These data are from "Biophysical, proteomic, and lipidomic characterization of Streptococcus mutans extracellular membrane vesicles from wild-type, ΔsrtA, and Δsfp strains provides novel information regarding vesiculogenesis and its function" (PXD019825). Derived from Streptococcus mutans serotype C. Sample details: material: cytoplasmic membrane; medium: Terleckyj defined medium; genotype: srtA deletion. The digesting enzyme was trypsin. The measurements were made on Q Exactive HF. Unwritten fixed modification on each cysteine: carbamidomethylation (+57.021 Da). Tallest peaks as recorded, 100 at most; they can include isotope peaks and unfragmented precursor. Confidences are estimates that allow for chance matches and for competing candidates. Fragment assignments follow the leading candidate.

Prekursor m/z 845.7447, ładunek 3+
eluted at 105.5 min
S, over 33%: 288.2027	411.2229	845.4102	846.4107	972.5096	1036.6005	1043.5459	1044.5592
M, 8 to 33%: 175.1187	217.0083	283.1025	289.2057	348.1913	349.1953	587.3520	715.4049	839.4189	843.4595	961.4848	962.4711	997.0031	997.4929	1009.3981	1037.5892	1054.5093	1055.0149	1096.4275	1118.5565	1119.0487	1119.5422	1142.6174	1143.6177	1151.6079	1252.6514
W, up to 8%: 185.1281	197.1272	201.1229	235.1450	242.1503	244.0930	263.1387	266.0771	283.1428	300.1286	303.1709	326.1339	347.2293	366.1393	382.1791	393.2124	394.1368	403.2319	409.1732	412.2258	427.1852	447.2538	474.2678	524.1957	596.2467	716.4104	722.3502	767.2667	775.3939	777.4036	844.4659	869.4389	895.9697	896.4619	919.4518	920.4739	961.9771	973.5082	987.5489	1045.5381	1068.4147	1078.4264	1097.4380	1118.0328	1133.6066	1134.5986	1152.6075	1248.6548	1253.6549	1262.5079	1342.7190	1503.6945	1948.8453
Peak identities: 175.1187 y1, 185.1281 internal-LA, 201.1229 internal-SL, 242.1503 internal-QL, 244.0930 internal-GAD, 283.1025 b3-NH3, 288.2027 y2, 289.2057 y2+i, 300.1286 b3, 403.2319 y3, 474.2678 y4, 587.3520 y5, 596.2467 b7-H2O, 715.4049 y6, 716.4104 y6+i, 839.4189 y15^2, 843.4595 y7, 844.4659 y7+i, 895.9697 y16^2, 961.4848 y17^2, 972.5096 y8, 973.5082 y8+i, 997.0031 y18^2, 1009.3981 b10, 1043.5459 y9, 1054.5093 y19^2, 1055.0149 y19^2+i, 1078.4264 b11-H2O, 1096.4275 b11, 1097.4380 b11+i, 1118.5565 y21^2, 1119.0487 y21^2+i, 1119.5422 y21^2+2i, 1142.6174 y10, 1143.6177 y10+i, 1262.5079 b13-H2O, 1342.7190 y12, 1948.8453 b19
Likeliest peptide: NGQGADAMLESPSLVAEQQLADLR and a sodium ion in place of a proton (+21.982 Da), position not fixed by the fragments (confidence 0.90)
Protein: Aspartate--tRNA(Asp/Asn) ligase (aspS, A0AAX1K2V3)
Organism: Streptococcus mutans